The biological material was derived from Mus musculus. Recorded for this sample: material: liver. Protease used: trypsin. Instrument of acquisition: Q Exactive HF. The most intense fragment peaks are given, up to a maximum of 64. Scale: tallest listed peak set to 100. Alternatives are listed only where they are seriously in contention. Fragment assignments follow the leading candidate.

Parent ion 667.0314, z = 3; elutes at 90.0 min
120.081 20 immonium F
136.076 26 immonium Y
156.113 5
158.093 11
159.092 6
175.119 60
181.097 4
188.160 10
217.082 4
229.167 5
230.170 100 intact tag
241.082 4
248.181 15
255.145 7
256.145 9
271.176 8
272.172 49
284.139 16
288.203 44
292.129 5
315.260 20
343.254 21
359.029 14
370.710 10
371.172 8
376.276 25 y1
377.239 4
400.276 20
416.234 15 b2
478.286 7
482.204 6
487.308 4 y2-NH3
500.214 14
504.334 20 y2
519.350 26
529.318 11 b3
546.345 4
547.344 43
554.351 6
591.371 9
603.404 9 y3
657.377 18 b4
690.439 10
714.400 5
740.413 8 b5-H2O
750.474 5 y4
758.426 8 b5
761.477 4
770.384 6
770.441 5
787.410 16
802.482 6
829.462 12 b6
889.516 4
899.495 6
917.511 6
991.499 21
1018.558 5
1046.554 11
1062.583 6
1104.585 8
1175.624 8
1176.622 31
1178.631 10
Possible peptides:
1. (tmt)-ADLQTAYQEFVQK(tmt) (confidence 0.90)
Elemental formula: C85[13C]8H145N19[15N]2O27 | Precursor mass error: -5.2 ppm | Bond coverage: 9 of 12 | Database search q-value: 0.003 | Source protein: Microtubule-associated tumor suppressor 1 homolog (Mtus1, Q5HZI1) | Location: 919-931 | Species: Mus musculus | Neutral mass: 1998.072 Da